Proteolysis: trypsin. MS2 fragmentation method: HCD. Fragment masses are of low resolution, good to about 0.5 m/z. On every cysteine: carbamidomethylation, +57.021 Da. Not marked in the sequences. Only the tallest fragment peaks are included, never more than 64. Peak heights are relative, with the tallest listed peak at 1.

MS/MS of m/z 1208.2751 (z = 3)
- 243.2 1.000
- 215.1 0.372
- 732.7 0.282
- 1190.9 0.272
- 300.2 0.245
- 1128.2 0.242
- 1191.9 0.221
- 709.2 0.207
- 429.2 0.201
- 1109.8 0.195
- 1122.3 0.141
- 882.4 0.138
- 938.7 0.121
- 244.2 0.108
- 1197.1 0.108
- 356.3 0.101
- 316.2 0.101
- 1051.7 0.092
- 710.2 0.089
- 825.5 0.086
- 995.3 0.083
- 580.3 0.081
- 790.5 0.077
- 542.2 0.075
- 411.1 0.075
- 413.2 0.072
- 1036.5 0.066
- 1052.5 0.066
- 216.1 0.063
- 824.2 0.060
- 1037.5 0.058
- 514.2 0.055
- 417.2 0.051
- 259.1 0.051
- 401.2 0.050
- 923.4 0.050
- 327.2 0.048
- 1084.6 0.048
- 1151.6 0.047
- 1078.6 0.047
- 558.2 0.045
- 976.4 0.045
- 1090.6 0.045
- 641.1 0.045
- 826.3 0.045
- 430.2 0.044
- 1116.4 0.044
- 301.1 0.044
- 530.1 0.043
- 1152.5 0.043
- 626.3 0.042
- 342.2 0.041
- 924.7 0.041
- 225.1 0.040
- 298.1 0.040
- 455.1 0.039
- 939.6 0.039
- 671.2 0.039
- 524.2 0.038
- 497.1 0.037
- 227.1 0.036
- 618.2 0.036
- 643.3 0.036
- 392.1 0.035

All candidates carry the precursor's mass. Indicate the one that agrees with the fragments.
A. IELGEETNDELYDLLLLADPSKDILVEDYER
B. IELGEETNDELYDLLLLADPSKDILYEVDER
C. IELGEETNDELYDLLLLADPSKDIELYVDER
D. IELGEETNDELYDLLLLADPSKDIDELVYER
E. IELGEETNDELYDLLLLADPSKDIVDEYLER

IELGEETNDELYDLLLLADPSKDIVDEYLER, listed as E. Counting the matched b and y ions gives 15 for A, 15 for B, 15 for C, 15 for D and 19 for E.

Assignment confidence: 0.99
What each peak is:
- y3, 417.2
- y4, 580.3
- y5, 709.2
- y7, 923.4
- y8, 1036.5
- y9, 1151.6
- y12(2+), 732.7
- y14(2+), 825.5
- y15(2+), 882.4
- y16(2+), 938.7
- y17(2+), 995.3
- y18(2+), 1051.7
- y20(2+), 1190.9
- b2, 243.2
- b3, 356.3
- b4, 413.2
- b5, 542.2
- b6, 671.2
- b2-H2O, 225.1
- b5-H2O, 524.2
- a2, 215.1
- y5+i, 710.2
- y9+i, 1152.5